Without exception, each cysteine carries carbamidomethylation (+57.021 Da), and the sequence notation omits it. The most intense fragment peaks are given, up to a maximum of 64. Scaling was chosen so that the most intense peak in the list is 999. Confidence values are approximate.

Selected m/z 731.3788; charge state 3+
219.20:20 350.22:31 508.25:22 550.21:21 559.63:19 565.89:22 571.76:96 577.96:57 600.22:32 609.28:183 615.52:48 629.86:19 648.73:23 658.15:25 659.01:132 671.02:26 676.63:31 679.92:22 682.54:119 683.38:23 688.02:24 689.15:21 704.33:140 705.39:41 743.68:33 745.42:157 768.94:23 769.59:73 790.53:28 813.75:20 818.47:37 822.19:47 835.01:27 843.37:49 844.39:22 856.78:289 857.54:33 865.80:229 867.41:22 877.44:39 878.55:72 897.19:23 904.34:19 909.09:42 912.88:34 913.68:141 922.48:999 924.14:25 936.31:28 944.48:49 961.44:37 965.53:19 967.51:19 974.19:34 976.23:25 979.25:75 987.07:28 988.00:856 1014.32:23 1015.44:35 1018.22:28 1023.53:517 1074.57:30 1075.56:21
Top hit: SAFMAKLQKIQQNPGSIMAE, 99%
PTMs: none
From protein: Heat shock protein sti1 homolog (sti1, Q9USI5)
Location: 159-178
Organism: Schizosaccharomyces pombe
Neutral mass: 2191.115 Da
Termini: one end was not made by the enzyme
Order not fixed by the main ion series: S1-M4, K6-Q8, K9-I10, P14-G15
Fragment annotation:
219.20 20 none
350.22 31 y3+
508.25 22 b5+
550.21 21 y5+
559.63 19 none
565.89 22 none
571.76 96 none
577.96 57 none
600.22 32 none
609.28 183 b17-H2O+++
615.52 48 none
629.86 19 none
648.73 23 none
658.15 25 none
659.01 132 none
671.02 26 none
676.63 31 none
679.92 22 none
682.54 119 b19+++
683.38 23 none
688.02 24 b12++
689.15 21 none
704.33 140 y7+
705.39 41 y7+ iso1
743.68 33 none
745.42 157 none
768.94 23 none
769.59 73 none
790.53 28 none
813.75 20 none
818.47 37 y8+
822.19 47 b15++
835.01 27 none
843.37 49 none
844.39 22 none
856.78 289 b16-H2O++
857.54 33 none
865.80 229 b16++
867.41 22 none
877.44 39 b8+
878.55 72 y16++
897.19 23 none
904.34 19 none
909.09 42 none
912.88 34 none
913.68 141 none
922.48 999 b17++
924.14 25 none
936.31 28 none
944.48 49 none
961.44 37 none
965.53 19 none
967.51 19 none
974.19 34 none
976.23 25 none
979.25 75 none
987.07 28 none
988.00 856 b18++
1014.32 23 none
1015.44 35 none
1018.22 28 none
1023.53 517 b19++
1074.57 30 y10+
1075.56 21 y10+ iso1

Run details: Sample origin: Schizosaccharomyces pombe OY26. The sample: strain: oy26; material: whole cell lysate; extract: in-gel digest with GluC. Protease used: Glu-C. Fragment spectra were generated by CID and measured on LTQ Orbitrap Elite. MS2 resolution: low (0.5 m/z tolerance).